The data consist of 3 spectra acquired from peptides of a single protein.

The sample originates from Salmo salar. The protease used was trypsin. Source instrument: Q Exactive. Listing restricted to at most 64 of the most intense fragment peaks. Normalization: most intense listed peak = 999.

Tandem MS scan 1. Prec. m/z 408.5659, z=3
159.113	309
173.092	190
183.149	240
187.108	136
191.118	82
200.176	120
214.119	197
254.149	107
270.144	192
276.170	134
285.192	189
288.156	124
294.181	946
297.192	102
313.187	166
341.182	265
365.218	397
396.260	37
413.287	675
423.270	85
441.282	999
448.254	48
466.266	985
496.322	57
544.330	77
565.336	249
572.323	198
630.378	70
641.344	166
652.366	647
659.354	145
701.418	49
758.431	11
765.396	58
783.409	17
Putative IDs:
1. KVGGVMSVTAFK (very strong)
Peak annotations: 294.181 y2; 365.218 y3; 466.266 y4; 565.336 y5; 652.366 y6; 783.409 y7; 285.192 b3; 441.282 b5; 572.323 b6; 659.354 b7; 276.170 y2-H2O; 448.254 y4-H2O; 765.396 y7-H2O; 423.270 b5-H2O; 641.344 b7-H2O; 200.176 a2; 413.287 a5; 544.330 a6; 159.113 internal-SV-CO; 173.092 internal-TA; 187.108 internal-SV; 214.119 internal-VGG; 270.144 internal-SVT-H2O; 288.156 internal-SVT; 313.187 internal-VGGV

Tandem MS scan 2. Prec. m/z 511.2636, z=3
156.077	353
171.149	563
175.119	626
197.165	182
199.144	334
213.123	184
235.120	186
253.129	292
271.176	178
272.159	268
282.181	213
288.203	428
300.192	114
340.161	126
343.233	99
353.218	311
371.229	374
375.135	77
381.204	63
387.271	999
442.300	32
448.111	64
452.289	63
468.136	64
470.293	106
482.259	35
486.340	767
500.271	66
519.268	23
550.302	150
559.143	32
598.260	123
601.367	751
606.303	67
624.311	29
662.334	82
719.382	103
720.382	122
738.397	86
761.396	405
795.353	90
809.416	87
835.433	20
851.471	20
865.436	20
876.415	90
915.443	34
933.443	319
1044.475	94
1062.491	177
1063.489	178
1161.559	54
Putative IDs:
1. VVTAVEGDC[Carbamidomethyl]DVVLR (very strong)
Peak annotations: 175.119 y1; 288.203 y2; 387.271 y3; 486.340 y4; 601.367 y5; 761.396 y6; 381.204 y6 2+; 933.443 y8; 1062.491 y9; 1161.559 y10; 199.144 b2; 300.192 b3; 371.229 b4; 470.293 b5; 271.176 y2-NH3; 915.443 y8-H2O; 1044.475 y9-H2O; 282.181 b3-H2O; 353.218 b4-H2O; 452.289 b5-H2O; 171.149 a2; 343.233 a4; 442.300 a5; 272.159 internal-VTA; 375.135 internal-C[Carbamidomethyl]DV; 448.111 internal-GDC[Carbamidomethyl]D; 1063.489 y9 13C

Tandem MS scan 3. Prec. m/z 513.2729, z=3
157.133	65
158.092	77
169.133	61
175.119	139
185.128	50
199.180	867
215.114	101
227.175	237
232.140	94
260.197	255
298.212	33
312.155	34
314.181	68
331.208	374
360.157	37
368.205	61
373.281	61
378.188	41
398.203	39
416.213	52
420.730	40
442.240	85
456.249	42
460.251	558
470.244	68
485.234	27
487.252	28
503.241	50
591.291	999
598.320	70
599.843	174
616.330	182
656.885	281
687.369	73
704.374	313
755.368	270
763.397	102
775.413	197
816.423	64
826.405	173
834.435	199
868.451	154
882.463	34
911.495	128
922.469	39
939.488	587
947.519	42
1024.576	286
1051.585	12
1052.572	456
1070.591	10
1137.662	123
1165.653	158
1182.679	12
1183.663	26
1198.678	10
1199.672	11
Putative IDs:
1. TGKESLFAIMEVGR (very strong)
Peak annotations: 175.119 y1; 232.140 y2; 331.208 y3; 460.251 y4; 591.291 y5; 704.374 y6; 775.413 y7; 416.213 b4; 503.241 b5; 616.330 b6; 763.397 b7; 834.435 b8; 947.519 b9; 158.092 y1-NH3; 215.114 y2-NH3; 314.181 y3-NH3; 442.240 y4-H2O; 398.203 b4-H2O; 485.234 b5-H2O; 598.320 b6-H2O; 816.423 b8-H2O; 157.133 internal-AI-CO; 185.128 internal-AI; 360.157 internal-MEV

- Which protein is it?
  Alpha-2-HS-glycoprotein 2 (ahsg2, A0A1S3R078).

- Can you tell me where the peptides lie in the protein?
  VVTAVEGDCDVVLR (105-118), KVGGVMSVTAFK (119-130), TGKESLFAIMEVGR (170-183).

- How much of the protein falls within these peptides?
  Residue count: 40 covered of 378 total (11%).